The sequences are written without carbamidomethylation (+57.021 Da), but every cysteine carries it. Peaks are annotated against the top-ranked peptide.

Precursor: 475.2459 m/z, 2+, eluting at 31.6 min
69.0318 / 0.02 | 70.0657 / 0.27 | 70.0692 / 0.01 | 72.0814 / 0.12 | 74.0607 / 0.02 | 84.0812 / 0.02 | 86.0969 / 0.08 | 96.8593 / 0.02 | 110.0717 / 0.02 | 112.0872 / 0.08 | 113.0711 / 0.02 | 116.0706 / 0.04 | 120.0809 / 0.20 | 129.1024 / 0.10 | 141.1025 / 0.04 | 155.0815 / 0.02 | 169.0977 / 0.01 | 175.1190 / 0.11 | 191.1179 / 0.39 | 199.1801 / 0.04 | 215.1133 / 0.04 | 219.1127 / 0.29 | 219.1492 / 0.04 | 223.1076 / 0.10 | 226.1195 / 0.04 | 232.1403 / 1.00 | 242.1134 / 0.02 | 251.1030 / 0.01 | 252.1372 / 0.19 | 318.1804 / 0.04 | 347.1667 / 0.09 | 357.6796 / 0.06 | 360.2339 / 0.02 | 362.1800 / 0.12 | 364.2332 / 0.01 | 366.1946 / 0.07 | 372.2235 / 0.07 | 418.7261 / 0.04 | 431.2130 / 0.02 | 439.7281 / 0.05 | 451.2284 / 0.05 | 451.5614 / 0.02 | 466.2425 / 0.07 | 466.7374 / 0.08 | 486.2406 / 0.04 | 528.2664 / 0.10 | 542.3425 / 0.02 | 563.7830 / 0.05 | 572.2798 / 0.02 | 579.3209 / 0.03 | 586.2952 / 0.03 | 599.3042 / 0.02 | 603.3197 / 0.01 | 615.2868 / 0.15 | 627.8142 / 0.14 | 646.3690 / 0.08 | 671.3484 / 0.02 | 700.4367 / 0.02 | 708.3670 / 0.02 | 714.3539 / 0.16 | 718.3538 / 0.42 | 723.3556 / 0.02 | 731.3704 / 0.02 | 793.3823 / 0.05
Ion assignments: y2 at 232.1403, b6 at 718.3538, a2 at 191.1179, b2 at 219.1127, imm(F) at 120.0809, y4²⁺ at 252.1372, y6-NH3 at 714.3539, y5-NH3 at 615.2868, imm(V) at 72.0814, y1 at 175.1190, y3 at 347.1667, imm(R-NH3) at 112.0872, parent-NH3²⁺ at 466.7374, parent-H2O²⁺ at 466.2425, y6²⁺ at 366.1946, y6-NH3²⁺ at 357.6796, y7²⁺ at 439.7281, y4-NH3 at 486.2406, y2-NH3 at 215.1133, b3 at 318.1804, b5-NH3 at 586.2952, y7-NH3²⁺ at 431.2130, y6 at 731.3704, b5 at 603.3197
Top hit: AFVERDGR [99%]
Matched intensity: 67%; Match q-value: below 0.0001; Protein match: PvdL (pvdL, Q9I157); Residues: 420-427; Organism: Pseudomonas aeruginosa

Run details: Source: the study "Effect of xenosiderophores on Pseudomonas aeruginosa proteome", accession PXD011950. The sample was prepared from Pseudomonas aeruginosa PAO1. Sample conditions: strain: PAO1; material: cell lysate; medium: iron-starvation medium. Digestion: trypsin. Instrument of acquisition: Q Exactive.